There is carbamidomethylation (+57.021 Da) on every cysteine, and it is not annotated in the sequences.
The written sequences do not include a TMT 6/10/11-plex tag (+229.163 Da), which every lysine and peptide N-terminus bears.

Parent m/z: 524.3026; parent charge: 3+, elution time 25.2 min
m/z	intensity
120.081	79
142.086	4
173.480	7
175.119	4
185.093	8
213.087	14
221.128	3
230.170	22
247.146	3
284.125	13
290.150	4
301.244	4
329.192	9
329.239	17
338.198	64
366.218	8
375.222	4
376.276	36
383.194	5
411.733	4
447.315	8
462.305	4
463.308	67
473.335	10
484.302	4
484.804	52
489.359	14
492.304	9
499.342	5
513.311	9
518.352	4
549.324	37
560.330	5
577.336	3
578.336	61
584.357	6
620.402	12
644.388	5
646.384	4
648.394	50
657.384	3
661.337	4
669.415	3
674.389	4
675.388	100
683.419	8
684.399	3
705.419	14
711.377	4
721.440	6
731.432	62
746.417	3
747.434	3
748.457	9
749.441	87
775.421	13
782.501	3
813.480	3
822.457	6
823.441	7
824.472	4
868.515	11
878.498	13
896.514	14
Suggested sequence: VYGVTFPDSK
Est. probability: 99%
Modifications: only the fixed ones
Precursor error: +3.3 ppm
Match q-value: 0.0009
Protein: threonine--tRNA ligase (CHLRE_06g273300v5, A0A2K3DNH7)
Location: 260-269
Measured neutral mass: 1569.886 Da
Peak annotations: 120.081 F immonium, 185.093 PD-CO internal, 213.087 PD internal, 230.170 whole tag, 301.244 a1+, 329.192 y4-H2O++, 329.239 b1+, 338.198 y4++, 376.276 y1+, 411.733 y5++, 463.308 y2+, 492.304 b2+, 549.324 b3+, 560.330 y3-H2O+, 578.336 y3+, 620.402 a4+, 648.394 b4+, 657.384 y4-H2O+, 675.388 y4+, 731.432 b5-H2O+, 749.441 b5+, 822.457 y5+, 868.515 a6+, 878.498 b6-H2O+, 896.514 b6+

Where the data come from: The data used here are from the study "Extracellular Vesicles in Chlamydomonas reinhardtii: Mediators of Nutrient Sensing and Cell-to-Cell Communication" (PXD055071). Taxonomy: Chlamydomonas reinhardtii. Sample details: material: extracellular vesicles from culture medium. The protease here was trypsin. MS2 spectra: HCD, acquired on Orbitrap Fusion.